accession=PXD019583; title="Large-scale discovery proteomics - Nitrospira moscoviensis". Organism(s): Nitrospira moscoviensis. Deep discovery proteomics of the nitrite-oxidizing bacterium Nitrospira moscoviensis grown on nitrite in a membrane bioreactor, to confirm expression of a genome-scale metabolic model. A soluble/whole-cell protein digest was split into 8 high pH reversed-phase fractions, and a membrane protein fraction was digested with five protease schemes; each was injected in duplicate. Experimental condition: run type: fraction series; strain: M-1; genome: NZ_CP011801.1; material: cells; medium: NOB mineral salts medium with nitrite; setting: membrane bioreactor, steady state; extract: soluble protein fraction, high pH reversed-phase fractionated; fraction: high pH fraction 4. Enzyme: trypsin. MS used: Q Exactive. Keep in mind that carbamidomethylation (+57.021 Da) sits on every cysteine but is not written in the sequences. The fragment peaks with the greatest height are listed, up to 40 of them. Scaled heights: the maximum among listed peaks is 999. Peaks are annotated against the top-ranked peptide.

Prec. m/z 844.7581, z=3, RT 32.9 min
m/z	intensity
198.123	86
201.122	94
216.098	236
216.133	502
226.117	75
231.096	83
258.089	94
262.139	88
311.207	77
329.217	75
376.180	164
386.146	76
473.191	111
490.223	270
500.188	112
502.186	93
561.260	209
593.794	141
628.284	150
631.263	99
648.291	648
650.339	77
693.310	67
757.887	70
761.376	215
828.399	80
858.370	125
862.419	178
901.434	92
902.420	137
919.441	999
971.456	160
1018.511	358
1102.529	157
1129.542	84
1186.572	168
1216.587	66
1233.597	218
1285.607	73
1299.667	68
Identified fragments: y2 at 262.139 | y3 at 376.180 | y4 at 490.223 | y5 at 561.260 | y6 at 648.291 | y7 at 761.376 | y8 at 862.419 | y9 at 919.441 | y10 at 1018.511 | y12 at 1233.597 | y20(2+) at 1102.529 | b2 at 201.122 | b3 at 329.217 | b7 at 828.399 | b10 at 1186.572 | b10(2+) at 593.794 | b11 at 1299.667 | b11(2+) at 650.339 | b13(2+) at 757.887 | y6-NH3 at 631.263 | y9-H2O at 901.434 | y9-NH3 at 902.420 | y11-NH3 at 1129.542 | b3-H2O at 311.207 | int. SK-H2O at 198.123 | int. SQ at 216.098 | int. SK at 216.133 | int. TE at 231.096 | int. PC at 258.089 | int. PCQ at 386.146 | int. PCQN at 500.188 | int. PCQNK at 628.284
Top candidate: LSKPCQNKTEISQVGTISANNDK
Certainty: 0.99
PTMs: only the fixed ones; Formula: C104H178N32O39S; Calculated mass: 2531.2650 Da; Intensity explained: 89%; Bond coverage: 14 of 22; Organism: Nitrospira moscoviensis